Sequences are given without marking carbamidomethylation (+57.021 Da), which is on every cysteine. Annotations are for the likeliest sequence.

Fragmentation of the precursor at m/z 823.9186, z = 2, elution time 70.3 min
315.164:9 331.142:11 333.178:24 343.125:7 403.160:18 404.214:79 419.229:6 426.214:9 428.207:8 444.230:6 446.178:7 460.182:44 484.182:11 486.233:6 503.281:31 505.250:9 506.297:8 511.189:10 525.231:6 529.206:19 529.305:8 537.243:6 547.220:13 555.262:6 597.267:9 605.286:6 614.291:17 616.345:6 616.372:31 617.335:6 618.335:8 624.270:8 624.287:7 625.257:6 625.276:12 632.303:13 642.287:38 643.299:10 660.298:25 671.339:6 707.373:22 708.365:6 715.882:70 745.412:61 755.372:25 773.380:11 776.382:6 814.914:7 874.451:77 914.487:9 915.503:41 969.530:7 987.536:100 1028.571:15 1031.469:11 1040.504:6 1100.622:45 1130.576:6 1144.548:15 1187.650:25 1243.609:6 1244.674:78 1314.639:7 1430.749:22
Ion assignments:
333.18: y3 +EGK
404.21: y4 +A
503.28: y5 +V
616.37: y6 +L
745.41: y7 +E
874.45: y8 +E
987.54: y9 +L
1100.62: y10 +L
1187.65: y11 +S
1244.67: y12 +G
1430.75: y13 +W
715.88: y13^2
403.16: b3 +SEW
460.18: b4 +G
547.22: b5 +S
660.30: b6 +L
773.38: b7 +L
1031.47: b9 +EE
1144.55: b10 +L
1243.61: b11 +V
1314.64: b12 +A
315.16: y3-18
969.53: y9-18
707.37: y13-17^2
529.21: b5-18
642.29: b6-18
755.37: b7-18
632.30: a6
814.91: precursor-18^2
331.14: int. WGS
Peptide matches:
1) SEWGSLLEELVAEGK	99%
Chemical formula: C73H115N17O26
Bonds covered: 11 of 14
Precursor neutral mass: 1645.823 Da
Stretches of unproven order: S1-E2, E13-K15

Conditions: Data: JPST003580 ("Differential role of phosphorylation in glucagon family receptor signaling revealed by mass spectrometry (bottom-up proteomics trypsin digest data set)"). The sample analysed here came from Homo sapiens. Sample conditions: strain: FreeStyle 293-F; material: cells; treatment: glucagon (1-29); dose: 1 µM; time: 10 min. Proteins were cut into peptides with trypsin.